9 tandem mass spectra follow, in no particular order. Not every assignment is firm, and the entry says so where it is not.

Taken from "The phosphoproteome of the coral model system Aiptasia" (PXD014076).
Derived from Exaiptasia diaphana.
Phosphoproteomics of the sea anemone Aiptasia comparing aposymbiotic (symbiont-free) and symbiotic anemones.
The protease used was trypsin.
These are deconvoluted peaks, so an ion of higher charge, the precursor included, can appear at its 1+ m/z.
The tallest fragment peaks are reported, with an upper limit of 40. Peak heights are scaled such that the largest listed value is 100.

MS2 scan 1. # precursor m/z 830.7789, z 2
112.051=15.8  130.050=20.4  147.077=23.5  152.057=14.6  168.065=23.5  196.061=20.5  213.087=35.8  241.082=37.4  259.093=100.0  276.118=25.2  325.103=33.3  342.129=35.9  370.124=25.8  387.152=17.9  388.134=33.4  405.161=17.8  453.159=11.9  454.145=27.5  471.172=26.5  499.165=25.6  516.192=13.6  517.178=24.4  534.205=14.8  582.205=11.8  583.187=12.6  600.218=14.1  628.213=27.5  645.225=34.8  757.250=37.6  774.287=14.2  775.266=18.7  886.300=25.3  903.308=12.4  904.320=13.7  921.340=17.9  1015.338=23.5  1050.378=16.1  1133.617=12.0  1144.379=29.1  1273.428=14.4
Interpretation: EEEEEDDGNEET[Phospho]R - 75%
Fragment matches:
- b2-H2O, 241.082
- b2, 259.093
- b3-H2O, 370.124
- b3, 388.134
- b4-H2O, 499.165
- b4, 517.178
- b5-H2O, 628.213
- y12-H2O^2+, 757.250
- y8, 1015.338
- y9, 1144.379
- y10, 1273.428

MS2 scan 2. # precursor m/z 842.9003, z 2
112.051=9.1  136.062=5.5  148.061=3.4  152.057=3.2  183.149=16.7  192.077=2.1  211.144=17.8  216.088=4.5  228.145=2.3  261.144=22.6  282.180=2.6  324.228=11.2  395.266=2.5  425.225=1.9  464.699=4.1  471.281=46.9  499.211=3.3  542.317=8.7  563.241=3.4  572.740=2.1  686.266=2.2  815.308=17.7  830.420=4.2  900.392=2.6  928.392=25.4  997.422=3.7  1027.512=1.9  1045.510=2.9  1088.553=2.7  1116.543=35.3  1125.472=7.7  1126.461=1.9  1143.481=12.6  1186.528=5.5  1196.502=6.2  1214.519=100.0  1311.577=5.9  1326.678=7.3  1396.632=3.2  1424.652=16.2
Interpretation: RAS[Phospho]QYEISQAPILE - 99%
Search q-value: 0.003; Specificity: one end was not made by the enzyme; Residues whose order the peaks leave open: R1-A2, S3-Y5, S8-Q9
Fragment matches:
- y1, 148.061
- int. PI-CO, 183.149
- int. PI, 211.144
- b2, 228.145
- y2, 261.144
- int. API, 282.180
- int. PIL, 324.228
- int. APIL, 395.266
- b4-H3PO4, 425.225
- b7^2+, 464.699
- y4, 471.281
- b8-H2O^2+, 499.211
- y5, 542.317
- b9-H2O^2+, 563.241
- b5, 686.266
- b6, 815.308
- b7-H3PO4, 830.420
- a7, 900.392
- b7, 928.392
- b8-H2O, 997.422
- b9-H3PO4, 1045.510
- b10-H3PO4, 1116.543
- b9-H2O, 1125.472
- b9-NH3, 1126.461
- b9, 1143.481
- a10, 1186.528
- b10-H2O, 1196.502
- b10, 1214.519
- b11, 1311.577
- b12-H3PO4, 1326.678
- b12, 1424.652

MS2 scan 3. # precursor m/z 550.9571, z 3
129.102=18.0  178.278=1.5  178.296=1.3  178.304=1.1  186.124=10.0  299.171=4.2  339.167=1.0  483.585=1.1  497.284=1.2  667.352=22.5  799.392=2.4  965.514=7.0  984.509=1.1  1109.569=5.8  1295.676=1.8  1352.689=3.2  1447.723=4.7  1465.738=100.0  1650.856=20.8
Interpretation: GKP[Oxidation]GSVGSP[Oxidation]GKP[Oxidation]GPAGPR - 40%
Fragment matches:
- b2, 186.124
- b3, 299.171
- b4-NH3, 339.167
- y5, 497.284
- y7, 667.352
- b9, 799.392
- y10, 965.514
- b11, 984.509
- y12, 1109.569
- y14, 1295.676
- y15, 1352.689
- y16-H2O, 1447.723
- y16, 1465.738
- precursor, 1650.856

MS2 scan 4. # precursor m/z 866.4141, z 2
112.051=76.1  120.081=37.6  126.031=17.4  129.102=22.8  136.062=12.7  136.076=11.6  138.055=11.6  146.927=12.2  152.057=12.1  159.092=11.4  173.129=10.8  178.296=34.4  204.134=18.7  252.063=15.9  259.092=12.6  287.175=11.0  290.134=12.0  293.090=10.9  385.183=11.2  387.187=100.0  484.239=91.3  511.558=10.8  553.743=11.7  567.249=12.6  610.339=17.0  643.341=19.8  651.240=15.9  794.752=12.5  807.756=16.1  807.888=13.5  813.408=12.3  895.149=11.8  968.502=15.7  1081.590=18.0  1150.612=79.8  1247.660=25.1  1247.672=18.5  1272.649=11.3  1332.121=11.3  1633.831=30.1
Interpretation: KVDVNSPIDIS[Phospho]PPPSS - 90%
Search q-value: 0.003; Specificity: one end was not made by the enzyme; Residues whose order the peaks leave open: K1-S6, P7-D9, P14-S16
Fragment matches:
- y3, 290.134
- y4, 387.187
- y5, 484.239
- b6, 643.341
- y6, 651.240
- b9, 968.502
- b10, 1081.590
- b11-H3PO4, 1150.612
- b12-H3PO4, 1247.660

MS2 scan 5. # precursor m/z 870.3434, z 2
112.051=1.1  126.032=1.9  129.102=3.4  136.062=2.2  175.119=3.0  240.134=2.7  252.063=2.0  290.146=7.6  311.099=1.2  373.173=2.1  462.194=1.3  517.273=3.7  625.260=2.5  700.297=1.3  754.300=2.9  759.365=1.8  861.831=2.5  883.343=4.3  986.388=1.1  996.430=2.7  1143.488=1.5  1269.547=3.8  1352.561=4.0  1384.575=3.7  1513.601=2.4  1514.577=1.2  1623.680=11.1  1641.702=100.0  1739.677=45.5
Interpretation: KEDGS[Phospho]FIEEYGDDR - 99%
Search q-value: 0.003; Specificity: one end was not made by the enzyme; Residues whose order the peaks leave open: K1-D3, G4-S5, G11-D12
Fragment matches:
- y1, 175.119
- b2-H2O, 240.134
- y2, 290.146
- b3, 373.173
- y4, 462.194
- y5, 625.260
- y6, 754.300
- b7-H3PO4, 759.365
- precursor-NH3^2+, 861.831
- y7, 883.343
- b8, 986.388
- y8, 996.430
- y9, 1143.488
- y11-H3PO4, 1269.547
- b12-H3PO4, 1352.561
- y12-H3PO4, 1384.575
- y13-H3PO4, 1513.601
- precursor, 1739.677

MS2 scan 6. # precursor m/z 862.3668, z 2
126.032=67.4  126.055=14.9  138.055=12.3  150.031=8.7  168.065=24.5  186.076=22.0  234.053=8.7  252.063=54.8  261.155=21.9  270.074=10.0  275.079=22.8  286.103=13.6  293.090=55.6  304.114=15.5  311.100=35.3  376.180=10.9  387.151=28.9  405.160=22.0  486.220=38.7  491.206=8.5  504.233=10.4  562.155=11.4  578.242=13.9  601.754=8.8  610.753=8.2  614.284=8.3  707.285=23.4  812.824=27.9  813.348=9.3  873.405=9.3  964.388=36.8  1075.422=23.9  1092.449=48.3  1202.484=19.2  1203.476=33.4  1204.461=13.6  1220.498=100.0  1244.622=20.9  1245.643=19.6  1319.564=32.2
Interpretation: SSETVQQEQESDN[Deamidated]NK - 95%
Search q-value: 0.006; Residues whose order the peaks leave open: S1-E3, E8-Q9, N14-K15
Fragment matches:
- y2, 261.155
- b3-H2O, 286.103
- b3, 304.114
- y3, 376.180
- b4-H2O, 387.151
- b4, 405.160
- b5-H2O, 486.220
- y4, 491.206
- b5, 504.233
- y5, 578.242
- y10-H2O^2+, 601.754
- y10^2+, 610.753
- b6-H2O, 614.284
- y6, 707.285
- y8, 964.388
- y9-NH3, 1075.422
- y9, 1092.449
- y10-H2O, 1202.484
- y10-NH3, 1203.476
- y10, 1220.498
- y11, 1319.564

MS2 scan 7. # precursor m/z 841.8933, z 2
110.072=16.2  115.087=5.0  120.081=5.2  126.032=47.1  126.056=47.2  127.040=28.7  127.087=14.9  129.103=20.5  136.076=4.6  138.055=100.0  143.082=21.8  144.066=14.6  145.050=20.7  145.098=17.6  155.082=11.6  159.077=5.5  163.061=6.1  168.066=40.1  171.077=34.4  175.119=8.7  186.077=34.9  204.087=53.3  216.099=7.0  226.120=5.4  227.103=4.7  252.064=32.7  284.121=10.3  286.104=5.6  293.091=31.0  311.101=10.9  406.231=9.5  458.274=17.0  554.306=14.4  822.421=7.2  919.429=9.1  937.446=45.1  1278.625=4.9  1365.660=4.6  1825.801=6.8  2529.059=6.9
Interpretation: TSQSNNIDSTIDGTTK via the M+1 peak - 60%; TSQ[Deamidated]SNNIDSTIDGTTK - 30%
Fragment matches for the first candidate:
- y1-H2O, 129.103
- b2-H2O, 171.077
- y4, 406.231
- y8, 822.421
- y9-H2O, 919.429
- y9, 937.446
- y12, 1278.625
- y13, 1365.660

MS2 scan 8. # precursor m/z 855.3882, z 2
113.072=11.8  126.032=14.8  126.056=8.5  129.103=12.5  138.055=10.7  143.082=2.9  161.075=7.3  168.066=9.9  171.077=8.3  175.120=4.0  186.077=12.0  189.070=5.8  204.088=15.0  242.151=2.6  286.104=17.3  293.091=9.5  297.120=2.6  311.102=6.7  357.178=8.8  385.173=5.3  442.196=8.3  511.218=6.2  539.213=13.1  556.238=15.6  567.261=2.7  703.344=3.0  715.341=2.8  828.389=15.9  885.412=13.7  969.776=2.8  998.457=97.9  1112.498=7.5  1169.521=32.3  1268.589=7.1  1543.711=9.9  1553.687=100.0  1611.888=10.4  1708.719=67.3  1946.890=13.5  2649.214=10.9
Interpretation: GVP[Oxidation]GDVGNP[Oxidation]GP[Oxidation]P[Oxidation]GPTGDR - 65%
Fragment matches:
- a2, 129.103
- int. P[Oxidation]G-CO, 143.082
- int. P[Oxidation]G, 171.077
- y1, 175.120
- a3, 242.151
- int. P[Oxidation]GD, 286.104
- int. VP[Oxidation]GD, 385.173
- b5, 442.196
- int. P[Oxidation]GDVGN, 556.238
- y7, 715.341
- y8, 828.389
- y9, 885.412
- y10, 998.457
- y11, 1112.498
- y12, 1169.521
- y13, 1268.589
- y16, 1553.687

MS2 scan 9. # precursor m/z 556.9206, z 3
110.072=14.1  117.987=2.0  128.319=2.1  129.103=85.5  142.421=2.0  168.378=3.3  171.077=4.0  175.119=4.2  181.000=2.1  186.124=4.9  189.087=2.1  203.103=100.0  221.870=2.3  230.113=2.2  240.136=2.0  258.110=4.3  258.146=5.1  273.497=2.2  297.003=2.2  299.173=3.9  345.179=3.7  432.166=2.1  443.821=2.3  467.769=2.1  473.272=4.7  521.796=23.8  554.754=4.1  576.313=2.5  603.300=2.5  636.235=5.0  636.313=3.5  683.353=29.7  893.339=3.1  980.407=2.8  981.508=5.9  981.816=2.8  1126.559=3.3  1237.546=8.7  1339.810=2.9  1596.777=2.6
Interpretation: KSEKPGHGGDDEQTPS - 85%
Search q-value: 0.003; Specificity: one end was not made by the enzyme; Residues whose order the peaks leave open: K1-E3, P5-D11, Q13-T14, P15-S16
Fragment matches:
- imm(H), 110.072
- y2, 203.103
- b3, 345.179
- b4, 473.272
- b11^2+, 554.754
- b12, 1237.546